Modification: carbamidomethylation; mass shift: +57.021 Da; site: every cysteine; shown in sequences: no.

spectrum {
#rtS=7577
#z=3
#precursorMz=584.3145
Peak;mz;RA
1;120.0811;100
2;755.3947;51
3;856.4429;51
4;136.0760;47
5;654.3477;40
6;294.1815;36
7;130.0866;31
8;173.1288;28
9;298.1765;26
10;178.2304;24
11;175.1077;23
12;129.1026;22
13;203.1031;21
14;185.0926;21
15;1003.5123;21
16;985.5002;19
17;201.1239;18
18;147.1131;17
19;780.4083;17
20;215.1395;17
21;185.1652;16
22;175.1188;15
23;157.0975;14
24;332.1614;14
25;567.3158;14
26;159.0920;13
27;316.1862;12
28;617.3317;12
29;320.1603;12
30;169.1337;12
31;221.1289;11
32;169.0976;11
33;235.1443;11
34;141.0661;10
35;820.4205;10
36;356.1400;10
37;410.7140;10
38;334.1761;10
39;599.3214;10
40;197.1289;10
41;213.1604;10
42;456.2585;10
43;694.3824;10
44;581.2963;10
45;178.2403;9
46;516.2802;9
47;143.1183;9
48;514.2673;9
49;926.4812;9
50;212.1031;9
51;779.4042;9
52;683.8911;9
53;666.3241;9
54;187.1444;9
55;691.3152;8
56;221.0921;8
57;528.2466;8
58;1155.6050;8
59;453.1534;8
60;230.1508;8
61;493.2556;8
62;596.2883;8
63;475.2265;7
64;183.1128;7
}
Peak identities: y1 147.1131 | y2 294.1815 | y3++ 197.1289 | y5 567.3158 | y6 654.3477 | y7 755.3947 | y8 856.4429 | y9 1003.5123 | b2 203.1031 | b3 316.1862 | y1-H2O 129.1026 | y1-NH3 130.0866 | y9-H2O 985.5002 | y9-H2O++ 493.2556 | y11-H2O 1155.6050 | b2-H2O 185.0926 | b3-H2O 298.1765 | b6-H2O 617.3317 | a2 175.1077 | internal-LV-CO 185.1652 | internal-TL-CO 187.1444 | internal-LV 213.1604 | internal-TL 215.1395 | internal-YG 221.0921 | internal-VYG 320.1603 | internal-YGI 334.1761 | immonium F 120.0811 | immonium Y 136.0760
Candidates: {"TTLVYGIFTTSSSVFK": 0.99}
PTMs: none
Molecular formula: C82H127N17O25
Monoisotopic mass: 1749.9189 Da
Matched intensity: 62%
Bond coverage: 10 of 15
From protein: Semaphorin-3C (SEMA3C, Q99985)
Protein positions: 318-333
Protein's organism: Homo sapiens
Residues the ladder does not order: V4-I7

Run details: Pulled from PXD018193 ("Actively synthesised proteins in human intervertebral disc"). Sampled organism(s): Homo sapiens. Experimental condition: material: nucleus pulposus; treatment: ex vivo explant culture with heavy arginine and lysine in hypoxia (1% oxygen); time: 7 days; medium: arginine- and lysine-free alpha-MEM with 10% dialysed FBS, Arg6 and Lys4. Proteins were proteolysed with trypsin. The peptide ions were fragmented by HCD; the mass spectrometer was Orbitrap Fusion Lumos.